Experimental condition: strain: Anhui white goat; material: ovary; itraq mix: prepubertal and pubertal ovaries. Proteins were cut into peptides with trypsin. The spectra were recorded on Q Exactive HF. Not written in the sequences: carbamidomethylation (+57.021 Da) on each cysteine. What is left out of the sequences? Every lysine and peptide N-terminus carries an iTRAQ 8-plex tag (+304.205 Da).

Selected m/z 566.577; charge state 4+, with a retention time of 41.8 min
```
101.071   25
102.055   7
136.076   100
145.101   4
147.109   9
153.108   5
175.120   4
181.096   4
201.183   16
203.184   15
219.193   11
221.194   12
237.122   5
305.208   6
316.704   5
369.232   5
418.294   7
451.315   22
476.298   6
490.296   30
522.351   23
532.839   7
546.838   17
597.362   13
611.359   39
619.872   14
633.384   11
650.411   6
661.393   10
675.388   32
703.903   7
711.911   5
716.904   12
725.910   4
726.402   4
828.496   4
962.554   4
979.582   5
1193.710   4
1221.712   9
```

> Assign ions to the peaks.
451.32 = y1, 522.35 = y2, 650.41 = y3, 418.29 = b1, 369.23 = b3^2, 979.58 = b5, 490.30 = b5^2, 546.84 = b6^2, 1221.71 = b7, 611.36 = b7^2, 675.39 = b8^2, 725.91 = b9^2, 633.38 = y3-NH3, 962.55 = b5-NH3, 716.90 = b9-H2O^2, 1193.71 = a7, 101.07 = Q immonium, 102.06 = E immonium, 136.08 = Y immonium

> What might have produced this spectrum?
LYRLELEQTYQAK
P(correct): 0.99

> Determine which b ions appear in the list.
b1, b3, b5, b6, b7, b8 and b9.

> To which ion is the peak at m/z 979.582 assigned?
The peak at m/z 979.582 comes from b5, that is, the first 5 residues (LYRLE), charge 1+.

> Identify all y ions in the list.
y1, y2 and y3.

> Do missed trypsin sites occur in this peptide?
Total missed: 1 (after R3).